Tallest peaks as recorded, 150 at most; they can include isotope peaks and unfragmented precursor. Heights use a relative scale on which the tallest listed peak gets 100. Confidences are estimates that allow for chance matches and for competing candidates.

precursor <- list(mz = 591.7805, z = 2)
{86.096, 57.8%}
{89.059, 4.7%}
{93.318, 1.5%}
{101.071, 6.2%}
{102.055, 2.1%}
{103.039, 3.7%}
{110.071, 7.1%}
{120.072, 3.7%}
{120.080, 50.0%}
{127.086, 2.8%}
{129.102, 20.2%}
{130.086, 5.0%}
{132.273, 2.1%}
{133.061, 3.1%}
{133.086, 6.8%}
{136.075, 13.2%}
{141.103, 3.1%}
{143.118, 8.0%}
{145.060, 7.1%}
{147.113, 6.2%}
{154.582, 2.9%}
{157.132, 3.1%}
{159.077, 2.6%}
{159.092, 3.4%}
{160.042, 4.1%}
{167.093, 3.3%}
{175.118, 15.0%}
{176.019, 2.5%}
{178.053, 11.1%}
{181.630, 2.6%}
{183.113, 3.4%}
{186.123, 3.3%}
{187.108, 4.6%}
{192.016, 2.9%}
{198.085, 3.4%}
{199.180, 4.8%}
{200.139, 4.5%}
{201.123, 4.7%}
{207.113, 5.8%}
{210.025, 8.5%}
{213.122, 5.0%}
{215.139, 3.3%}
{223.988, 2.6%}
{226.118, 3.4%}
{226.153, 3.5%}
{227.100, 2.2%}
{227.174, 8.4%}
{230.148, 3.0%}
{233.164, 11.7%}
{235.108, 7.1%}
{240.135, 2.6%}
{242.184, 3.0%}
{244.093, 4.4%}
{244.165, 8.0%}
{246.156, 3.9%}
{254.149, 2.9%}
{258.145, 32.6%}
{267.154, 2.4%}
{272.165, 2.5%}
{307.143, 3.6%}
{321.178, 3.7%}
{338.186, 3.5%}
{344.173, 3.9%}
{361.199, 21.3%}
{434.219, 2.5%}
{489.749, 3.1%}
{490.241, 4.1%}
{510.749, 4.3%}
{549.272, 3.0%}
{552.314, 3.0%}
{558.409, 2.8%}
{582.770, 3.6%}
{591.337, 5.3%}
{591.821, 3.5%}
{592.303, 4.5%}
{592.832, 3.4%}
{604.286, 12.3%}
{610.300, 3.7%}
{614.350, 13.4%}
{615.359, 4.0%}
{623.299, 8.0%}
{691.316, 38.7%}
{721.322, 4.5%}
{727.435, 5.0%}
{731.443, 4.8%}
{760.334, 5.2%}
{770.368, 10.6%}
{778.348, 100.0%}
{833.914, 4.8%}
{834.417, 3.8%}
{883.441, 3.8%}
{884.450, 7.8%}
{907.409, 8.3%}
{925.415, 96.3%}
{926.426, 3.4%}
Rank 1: SGLFSSNEWR
Estimated confidence: very high
Modified residues: none | Formula: C52H75N15O17 | Calculated monoisotopic mass: 1181.5465 Da | Precursor error: -0.1 ppm | Cleavages seen: 8 of 9 | Organism: Mus musculus | Neutral mass: 1181.546 Da | Order not shown by the fragments: S1-G2
Peak identities: y6 778.348, y7 925.415, imm(L/I) 86.096, imm(F) 120.080, y5 691.316, b3 258.145, y2 361.199, y1 175.118, y4 604.286, y7-H2O 907.409, internal-FS 235.108, b2 145.060, internal-FS-CO 207.113, y6-H2O 760.334, internal-NE 244.093, y8-H2O²⁺ 510.749, y3 490.241, y2-NH3 344.173, precursor-H2O²⁺ 582.770, imm(W) 159.092, y7 M+1 926.426, a3 230.148, b3-H2O 240.135, imm(E) 102.055

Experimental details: The sample comes from Mus musculus. Sample details: material: keratinocytes; genotype: Cre-inducible TurboID-MAP3K1 transgenic. Proteins were digested with trypsin. Spectra from Orbitrap Eclipse, fragmentation method HCD.